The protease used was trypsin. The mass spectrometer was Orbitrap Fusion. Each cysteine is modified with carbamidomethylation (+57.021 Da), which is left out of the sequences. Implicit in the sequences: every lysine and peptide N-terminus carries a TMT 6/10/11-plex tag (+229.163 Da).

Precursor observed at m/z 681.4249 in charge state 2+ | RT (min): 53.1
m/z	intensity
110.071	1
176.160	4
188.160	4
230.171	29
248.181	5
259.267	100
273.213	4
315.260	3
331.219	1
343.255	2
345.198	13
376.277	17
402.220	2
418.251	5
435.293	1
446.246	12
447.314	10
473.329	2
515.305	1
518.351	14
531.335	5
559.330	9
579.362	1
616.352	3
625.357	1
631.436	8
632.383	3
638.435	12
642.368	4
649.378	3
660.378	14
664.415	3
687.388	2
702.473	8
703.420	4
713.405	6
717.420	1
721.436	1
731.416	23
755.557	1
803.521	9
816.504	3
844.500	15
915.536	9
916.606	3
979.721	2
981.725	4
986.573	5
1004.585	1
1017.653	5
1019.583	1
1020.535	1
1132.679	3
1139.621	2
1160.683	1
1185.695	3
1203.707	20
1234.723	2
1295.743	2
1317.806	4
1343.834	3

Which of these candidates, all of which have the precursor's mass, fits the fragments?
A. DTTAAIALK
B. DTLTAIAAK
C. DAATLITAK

Answer B: DTLTAIAAK. Matched b and y ions by option: 6 for A, 16 for B and 6 for C.

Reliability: 0.99
Assigned peaks:
* 230.171 = cleaved tag
* 731.416 = b5
* 376.277 = y1
* 844.500 = b6
* 518.351 = y3
* 660.378 = b4
* 345.198 = b1
* 446.246 = b2
* 447.314 = y2
* 915.536 = b7
* 559.330 = b3
* 803.521 = y6
* 631.436 = y4
* 702.473 = y5
* 713.405 = b5-H2O
* 531.335 = a3
* 1017.653 = y8
* 418.251 = a2
* 986.573 = b8
* 642.368 = b4-H2O
* 703.420 = a5
* 816.504 = a6
* 916.606 = y7
* 632.383 = a4